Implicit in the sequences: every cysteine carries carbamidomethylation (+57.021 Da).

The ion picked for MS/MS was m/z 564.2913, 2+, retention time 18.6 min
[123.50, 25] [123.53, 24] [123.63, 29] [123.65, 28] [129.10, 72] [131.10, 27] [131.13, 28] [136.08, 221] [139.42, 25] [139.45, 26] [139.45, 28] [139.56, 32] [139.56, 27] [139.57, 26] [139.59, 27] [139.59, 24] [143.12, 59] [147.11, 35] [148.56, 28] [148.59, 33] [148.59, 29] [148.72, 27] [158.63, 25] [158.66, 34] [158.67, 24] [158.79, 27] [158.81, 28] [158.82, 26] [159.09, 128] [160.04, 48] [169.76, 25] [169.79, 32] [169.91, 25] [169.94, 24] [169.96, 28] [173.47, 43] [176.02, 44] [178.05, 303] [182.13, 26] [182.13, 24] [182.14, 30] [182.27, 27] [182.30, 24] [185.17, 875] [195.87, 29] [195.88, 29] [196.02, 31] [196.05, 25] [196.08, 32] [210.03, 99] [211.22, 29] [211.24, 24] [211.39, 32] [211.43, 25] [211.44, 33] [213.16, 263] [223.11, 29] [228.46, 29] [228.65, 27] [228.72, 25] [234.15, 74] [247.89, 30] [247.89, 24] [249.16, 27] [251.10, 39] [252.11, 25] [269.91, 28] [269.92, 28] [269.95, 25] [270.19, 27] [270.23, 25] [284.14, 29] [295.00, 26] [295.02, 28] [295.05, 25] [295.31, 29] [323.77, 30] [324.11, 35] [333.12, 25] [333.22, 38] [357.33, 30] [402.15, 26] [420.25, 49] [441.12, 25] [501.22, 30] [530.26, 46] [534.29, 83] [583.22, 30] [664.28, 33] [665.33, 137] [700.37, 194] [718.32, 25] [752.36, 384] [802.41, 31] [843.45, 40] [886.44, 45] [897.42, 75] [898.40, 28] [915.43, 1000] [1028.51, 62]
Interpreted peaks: 147.11 y1 +K, 234.15 y2 +S, 333.22 y3 +V, 420.25 y4 +S, 534.29 y5 +N, 665.33 y6 +M, 752.36 y7 +S, 915.43 y8 +Y, 1028.51 y9 +I, 213.16 b2 +VI, 129.10 y1-H2O, 897.42 y8-H2O, 898.40 y8-NH3, 185.17 a2, 223.11 int. YS-CO, 251.10 int. YS, 333.12 int. SMN, 136.08 Imm-Y
Putative peptide: VIYSMNSVSK
Certainty: high
Molecular formula: C49H82N12O16S | Calculated monoisotopic mass: 1126.5692 Da | Precursor mass error: -1.1 ppm | Intensity explained: 54% | Cleavages seen: 9 of 9 | Protein match: Energy-dependent translational throttle protein EttA (oleB, Q1Q5R4) | Residues: 8-17 | Organism: Kuenenia stuttgartiensis | Order not fixed by the main ion series: none

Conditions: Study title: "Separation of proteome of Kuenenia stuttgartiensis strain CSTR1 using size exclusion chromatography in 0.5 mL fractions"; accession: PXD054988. The sample material stems from Candidatus Kuenenia stuttgartensis. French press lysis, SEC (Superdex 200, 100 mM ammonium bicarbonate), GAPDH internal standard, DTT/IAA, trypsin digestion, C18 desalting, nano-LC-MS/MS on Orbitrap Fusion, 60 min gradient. Sample details: run type: fraction series; strain: CSTR1; material: cell extract; extract: size exclusion fraction F18 (0.5 mL); fraction: F18. Digested with trypsin. These are HCD spectra acquired on Orbitrap Fusion.